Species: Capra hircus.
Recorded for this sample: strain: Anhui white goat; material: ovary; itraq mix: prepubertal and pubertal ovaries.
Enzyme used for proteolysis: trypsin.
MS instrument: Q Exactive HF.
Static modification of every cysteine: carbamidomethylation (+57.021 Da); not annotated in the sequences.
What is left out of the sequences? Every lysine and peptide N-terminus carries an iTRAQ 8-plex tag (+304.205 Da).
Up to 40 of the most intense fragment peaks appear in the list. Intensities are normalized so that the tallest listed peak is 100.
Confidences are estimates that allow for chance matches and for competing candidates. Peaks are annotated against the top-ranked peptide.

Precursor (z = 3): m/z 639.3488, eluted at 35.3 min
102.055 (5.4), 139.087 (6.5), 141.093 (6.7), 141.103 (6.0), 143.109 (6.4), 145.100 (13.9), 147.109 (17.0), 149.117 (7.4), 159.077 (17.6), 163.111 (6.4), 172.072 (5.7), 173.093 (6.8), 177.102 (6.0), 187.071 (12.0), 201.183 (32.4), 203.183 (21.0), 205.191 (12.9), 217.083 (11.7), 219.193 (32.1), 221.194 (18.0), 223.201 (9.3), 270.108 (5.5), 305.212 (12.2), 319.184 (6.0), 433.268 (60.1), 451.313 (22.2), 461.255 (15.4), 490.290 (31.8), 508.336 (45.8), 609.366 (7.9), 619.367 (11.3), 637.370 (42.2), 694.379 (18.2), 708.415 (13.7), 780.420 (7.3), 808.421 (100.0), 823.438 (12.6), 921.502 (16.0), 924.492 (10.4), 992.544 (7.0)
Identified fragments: {"y1+ +K": 451.31, "y2+ +G": 508.34, "y4+ +AE": 708.42, "y5+ +N(+0.98)": 823.44, "y6+ +T": 924.49, "b1+ +Q": 433.27, "b2+ +G": 490.29, "b4+ +FG": 694.38, "b5+ +N": 808.42, "b6+ +I": 921.50, "b7+ +A": 992.54, "y3-H2O+": 619.37, "a3+": 609.37, "a5+": 780.42, "N(+0.98)A-CO internal": 159.08, "GN internal": 172.07, "AT internal": 173.09, "N(+0.98)A internal": 187.07, "TN(+0.98) internal": 217.08, "imm(E)": 102.06, "cleaved tag": 305.21}
Hits:
1. QGFGNIATN(+0.98)AEGK - high
Formula: C69[13C]14H134N22[15N]2O27
Matched intensity: 62%
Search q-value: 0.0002
Species: Capra hircus
Precursor neutral mass: 1915.025 Da
Order taken from the database: F3-G4, A10-E11